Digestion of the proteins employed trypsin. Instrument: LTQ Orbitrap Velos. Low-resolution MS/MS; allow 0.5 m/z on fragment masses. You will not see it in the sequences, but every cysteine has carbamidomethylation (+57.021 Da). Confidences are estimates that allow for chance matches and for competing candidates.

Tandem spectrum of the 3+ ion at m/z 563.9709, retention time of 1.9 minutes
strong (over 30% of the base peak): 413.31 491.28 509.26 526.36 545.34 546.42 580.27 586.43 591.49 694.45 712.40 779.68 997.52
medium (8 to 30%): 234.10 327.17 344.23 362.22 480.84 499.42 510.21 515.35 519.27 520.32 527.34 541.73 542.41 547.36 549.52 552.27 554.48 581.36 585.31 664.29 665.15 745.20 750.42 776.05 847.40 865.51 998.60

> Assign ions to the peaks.
591.49 (b12^2) | 509.26 (y4) | 580.27 (y5) | 526.36 (b5) | 997.52 (b10) | 712.40 (b7) | 413.31 (b8^2 or b4) | 694.45 (b7-H2O) | 491.28 (y4-H2O) | 779.68 (b15^2) | 665.15 (b13^2) | 499.42 (b10^2) | 510.21 (y4 iso1) | 847.40 (y8-H2O) | 527.34 (b5 iso1) | 234.10 (y2) | 998.60 (b10 iso1) | 581.36 (y5 iso1) | 865.51 (y8) | 750.42 (y7) | 362.22 (y3) | 344.23 (y3-H2O)

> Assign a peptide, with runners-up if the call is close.
IADIISVIDGIAFQTN
Conf.: 0.90
Runners-up: IADILSVIDGIAFQTN - 0.10
These differ only by I and L, which have the same mass.